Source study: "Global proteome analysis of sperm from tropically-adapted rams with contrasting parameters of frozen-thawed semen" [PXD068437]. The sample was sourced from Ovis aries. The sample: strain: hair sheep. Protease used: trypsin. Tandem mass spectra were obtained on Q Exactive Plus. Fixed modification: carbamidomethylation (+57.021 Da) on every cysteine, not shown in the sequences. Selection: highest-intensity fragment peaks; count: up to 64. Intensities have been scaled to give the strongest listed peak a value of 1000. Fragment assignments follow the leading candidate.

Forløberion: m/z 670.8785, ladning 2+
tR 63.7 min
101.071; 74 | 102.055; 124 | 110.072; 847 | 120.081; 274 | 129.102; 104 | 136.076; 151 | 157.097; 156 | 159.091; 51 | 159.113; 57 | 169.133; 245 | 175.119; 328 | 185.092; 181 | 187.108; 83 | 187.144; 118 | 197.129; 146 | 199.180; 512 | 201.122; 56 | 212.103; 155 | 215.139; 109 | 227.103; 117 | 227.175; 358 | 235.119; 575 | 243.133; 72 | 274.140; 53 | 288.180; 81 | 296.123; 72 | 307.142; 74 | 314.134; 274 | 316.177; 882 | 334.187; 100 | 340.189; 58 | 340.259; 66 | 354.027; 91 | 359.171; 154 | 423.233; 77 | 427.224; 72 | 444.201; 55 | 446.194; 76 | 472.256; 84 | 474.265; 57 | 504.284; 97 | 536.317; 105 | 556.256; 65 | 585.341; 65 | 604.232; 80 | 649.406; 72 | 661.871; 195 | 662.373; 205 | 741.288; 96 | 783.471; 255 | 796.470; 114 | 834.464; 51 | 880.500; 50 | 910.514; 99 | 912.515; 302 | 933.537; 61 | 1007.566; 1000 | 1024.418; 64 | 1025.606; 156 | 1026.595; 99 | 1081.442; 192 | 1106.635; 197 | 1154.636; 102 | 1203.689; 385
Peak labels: y1 at 175.119, y3 at 423.233, y4 at 536.317, y5 at 649.406, y6 at 796.470, y7 at 910.514, y8 at 1007.566, y8++ at 504.284, y9 at 1106.635, y10 at 1203.689, b2 at 235.119, b3 at 334.187, b3-H2O at 316.177, parent-H2O++ at 661.871, PV-CO internal at 169.133, LT-CO internal at 187.144, PV internal at 197.129, LL-CO internal at 199.180, PN internal at 212.103, LT internal at 215.139, LL internal at 227.175, PNF internal at 359.171, PNFL internal at 472.256, PNFLL internal at 585.341, Imm-H at 110.072, Imm-F at 120.081, parent-H2O++ 13C at 662.373
Sequence: HPVPNFLLTFR
ID confidence: 99%
Monoisotopic mass: 1339.7401 Da
Explained intensity: 66%
Cleavages seen: 9 of 10
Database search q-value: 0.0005
Protein: CUB domain-containing protein (JEQ12_011725, A0A836CSK9)
Species: Ovis aries
Precursor neutral mass: 1339.742 Da
Termini: one end was not made by the enzyme
Order not shown by the fragments: T9-F10